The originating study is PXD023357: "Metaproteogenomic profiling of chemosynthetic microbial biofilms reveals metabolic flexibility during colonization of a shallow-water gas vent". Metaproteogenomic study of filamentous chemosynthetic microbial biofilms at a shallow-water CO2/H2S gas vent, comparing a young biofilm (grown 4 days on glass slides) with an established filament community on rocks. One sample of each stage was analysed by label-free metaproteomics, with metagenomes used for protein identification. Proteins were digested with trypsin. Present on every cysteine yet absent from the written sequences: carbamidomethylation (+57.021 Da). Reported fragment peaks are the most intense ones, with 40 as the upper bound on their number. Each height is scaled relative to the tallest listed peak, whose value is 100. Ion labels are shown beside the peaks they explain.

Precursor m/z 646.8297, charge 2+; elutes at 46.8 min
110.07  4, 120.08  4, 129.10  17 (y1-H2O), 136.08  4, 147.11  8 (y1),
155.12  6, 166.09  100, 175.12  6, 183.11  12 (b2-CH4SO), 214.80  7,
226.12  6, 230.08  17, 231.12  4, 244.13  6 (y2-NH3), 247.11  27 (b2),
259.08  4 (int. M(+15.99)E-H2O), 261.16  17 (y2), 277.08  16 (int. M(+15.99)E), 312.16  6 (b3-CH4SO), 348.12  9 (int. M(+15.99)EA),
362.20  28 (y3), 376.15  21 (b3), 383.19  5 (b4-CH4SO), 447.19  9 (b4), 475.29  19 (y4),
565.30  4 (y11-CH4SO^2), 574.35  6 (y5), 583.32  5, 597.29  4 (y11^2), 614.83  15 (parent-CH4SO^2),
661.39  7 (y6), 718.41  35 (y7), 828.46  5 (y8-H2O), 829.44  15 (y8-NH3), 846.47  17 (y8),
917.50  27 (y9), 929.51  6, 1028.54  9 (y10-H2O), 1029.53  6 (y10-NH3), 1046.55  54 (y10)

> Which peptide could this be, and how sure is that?
VM(+15.99)EAQGSVLTNK
ID confidence: confident
Other possibilities: none

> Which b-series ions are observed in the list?
b2, b3 and b4.

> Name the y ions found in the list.
y1, y2, y3, y4, y5, y6, y7, y8, y9, y10 and y11.